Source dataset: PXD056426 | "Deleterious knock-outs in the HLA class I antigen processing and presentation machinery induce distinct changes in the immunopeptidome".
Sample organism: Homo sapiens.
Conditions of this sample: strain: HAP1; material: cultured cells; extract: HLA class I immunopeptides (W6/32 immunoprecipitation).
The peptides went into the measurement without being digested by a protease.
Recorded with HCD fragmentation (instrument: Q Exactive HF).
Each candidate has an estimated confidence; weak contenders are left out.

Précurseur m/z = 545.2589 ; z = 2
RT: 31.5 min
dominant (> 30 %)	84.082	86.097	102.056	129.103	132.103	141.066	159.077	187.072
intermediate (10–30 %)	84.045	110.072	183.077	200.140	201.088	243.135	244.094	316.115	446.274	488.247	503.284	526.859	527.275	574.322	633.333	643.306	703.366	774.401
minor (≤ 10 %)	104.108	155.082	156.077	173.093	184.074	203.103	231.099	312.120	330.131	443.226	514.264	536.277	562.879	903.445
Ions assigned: 84.045 [immonium E-H2O], 84.082 [immonium K-NH3], 86.097 [immonium L/I], 102.056 [immonium E], 132.103 [y1], 159.077 [a2], 173.093 [int EA-CO], 183.077 [int EA-H2O], 187.072 [b2], 200.140 [int AK], 201.088 [int EA], 243.135 [y2-H2O], 244.094 [int NE], 312.120 [int EEA-H2O], 316.115 [b3], 330.131 [int EEA], 443.226 [int EAKN], 503.284 [y4], 574.322 [y5], 703.366 [y6], 774.401 [y7], 903.445 [y8]
Proposed peptide: GEEAEAKNEL [very high]
Elemental formula: C44H72N12O20
Theoretical neutral mass: 1088.4986 Da
Bond coverage: 6 of 9
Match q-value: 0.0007
From protein: Hormone-sensitive lipase (LIPE, Q05469)
Protein positions: 919-928
Protein's organism: Homo sapiens
Stretches of unproven order: G1-E2, K7-E9